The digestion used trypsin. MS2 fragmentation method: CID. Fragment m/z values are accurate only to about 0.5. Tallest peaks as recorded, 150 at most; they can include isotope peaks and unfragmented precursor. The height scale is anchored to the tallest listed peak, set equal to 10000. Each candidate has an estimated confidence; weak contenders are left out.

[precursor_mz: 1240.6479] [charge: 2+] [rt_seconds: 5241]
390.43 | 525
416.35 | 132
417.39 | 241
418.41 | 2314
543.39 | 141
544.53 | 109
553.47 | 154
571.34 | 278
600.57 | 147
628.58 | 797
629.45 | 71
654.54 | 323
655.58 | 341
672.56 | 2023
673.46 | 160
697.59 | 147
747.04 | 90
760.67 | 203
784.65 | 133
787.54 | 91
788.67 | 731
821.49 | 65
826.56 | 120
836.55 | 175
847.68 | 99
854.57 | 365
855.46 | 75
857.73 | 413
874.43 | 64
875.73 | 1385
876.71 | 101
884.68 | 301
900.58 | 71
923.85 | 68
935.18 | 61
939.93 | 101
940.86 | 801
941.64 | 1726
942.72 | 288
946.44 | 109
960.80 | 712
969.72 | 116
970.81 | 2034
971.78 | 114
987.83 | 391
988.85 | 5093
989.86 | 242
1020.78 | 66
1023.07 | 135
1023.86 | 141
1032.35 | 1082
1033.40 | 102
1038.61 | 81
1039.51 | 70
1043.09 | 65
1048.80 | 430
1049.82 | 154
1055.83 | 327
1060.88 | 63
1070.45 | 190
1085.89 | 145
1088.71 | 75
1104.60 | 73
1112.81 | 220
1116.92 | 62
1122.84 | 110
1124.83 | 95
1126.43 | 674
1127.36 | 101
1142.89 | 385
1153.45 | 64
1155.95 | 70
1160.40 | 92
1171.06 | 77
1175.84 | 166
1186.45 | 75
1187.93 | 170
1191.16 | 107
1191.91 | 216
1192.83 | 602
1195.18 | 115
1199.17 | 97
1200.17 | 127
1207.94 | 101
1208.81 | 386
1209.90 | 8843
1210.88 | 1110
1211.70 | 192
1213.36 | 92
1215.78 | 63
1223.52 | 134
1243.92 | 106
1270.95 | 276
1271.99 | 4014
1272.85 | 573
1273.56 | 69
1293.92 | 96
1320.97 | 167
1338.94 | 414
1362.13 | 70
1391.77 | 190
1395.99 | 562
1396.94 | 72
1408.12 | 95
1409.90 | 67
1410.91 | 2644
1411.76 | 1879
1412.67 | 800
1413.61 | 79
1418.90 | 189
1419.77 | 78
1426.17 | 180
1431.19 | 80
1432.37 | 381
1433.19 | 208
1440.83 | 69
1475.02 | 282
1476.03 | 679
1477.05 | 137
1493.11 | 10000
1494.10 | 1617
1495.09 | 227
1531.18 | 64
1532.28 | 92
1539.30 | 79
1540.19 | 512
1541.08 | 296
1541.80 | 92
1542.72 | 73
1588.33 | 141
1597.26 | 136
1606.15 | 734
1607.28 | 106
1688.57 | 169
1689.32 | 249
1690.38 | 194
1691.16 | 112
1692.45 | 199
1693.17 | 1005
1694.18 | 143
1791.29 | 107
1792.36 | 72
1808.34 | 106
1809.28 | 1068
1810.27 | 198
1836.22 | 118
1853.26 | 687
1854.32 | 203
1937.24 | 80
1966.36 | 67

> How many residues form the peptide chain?
20 residues in total.

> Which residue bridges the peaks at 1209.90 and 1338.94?
The gap comes to 129.04. The residue that fits is glutamate (E), residue mass 129.04.

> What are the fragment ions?
672.56: y5, 884.68: y7, 941.64: y8, 1055.83: y9, 1112.81: y10, 1209.90: y11, 1338.94: y12, 1395.99: y13, 1493.11: y14, 1606.15: y15, 1693.17: y16, 1853.26: y17, 1032.35: y19^2, 418.41: b1, 628.58: b3, 788.67: b4, 875.73: b5, 988.85: b6, 1142.89: b8, 1271.99: b9, 1540.19: b12, 1809.28: b15, 654.54: y5-18, 655.58: y5-17, 1191.91: y11-18, 1192.83: y11-17, 1475.02: y14-18, 1476.03: y14-17, 857.73: b5-18, 970.81: b6-18, 390.43: a1, 760.67: a4, 960.80: a6, 629.45: b3 iso1, 673.46: y5 iso1, 876.71: b5 iso1, 942.72: y8 iso1, 971.78: b6-18 iso1, 989.86: b6 iso1, 1210.88: y11 iso1, 1272.85: b9 iso1, 1396.94: y13 iso1, 1477.05: y14-17 iso1, 1494.10: y14 iso1, 1541.08: b12 iso1, 1607.28: y15 iso1, 1810.27: b15 iso1, 1854.32: y17 iso1

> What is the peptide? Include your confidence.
{"(tmtpro)-LPLC(cam)SLPGEPGNGPDQQLQR": "99%"}